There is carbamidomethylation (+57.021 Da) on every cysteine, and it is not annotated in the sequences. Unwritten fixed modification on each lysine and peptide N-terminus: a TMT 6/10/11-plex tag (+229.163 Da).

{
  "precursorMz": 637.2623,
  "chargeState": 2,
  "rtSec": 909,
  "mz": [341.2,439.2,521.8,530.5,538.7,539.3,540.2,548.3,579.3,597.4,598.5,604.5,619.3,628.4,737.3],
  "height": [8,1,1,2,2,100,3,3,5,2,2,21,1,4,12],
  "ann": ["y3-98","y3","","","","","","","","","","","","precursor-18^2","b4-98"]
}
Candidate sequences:
1. YFQS(+79.97)PS(+79.97)R (probable)
Precursor mass error: -3.4 ppm
Explained intensity: 15%
Cleavages seen: 1 of 6
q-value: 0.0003
Neutral mass: 1272.510 Da
Residues the ladder does not order: Y1-S4, P5-R7

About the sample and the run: The sample was taken from Homo sapiens. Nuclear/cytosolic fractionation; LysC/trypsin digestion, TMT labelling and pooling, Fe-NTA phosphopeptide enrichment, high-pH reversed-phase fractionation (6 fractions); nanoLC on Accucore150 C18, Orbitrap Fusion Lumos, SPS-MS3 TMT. The protein sample was treated with trypsin for digestion. Fragmentation by CID; spectra measured on Orbitrap Fusion Lumos. Expect fragment mass errors of up to 0.5 m/z.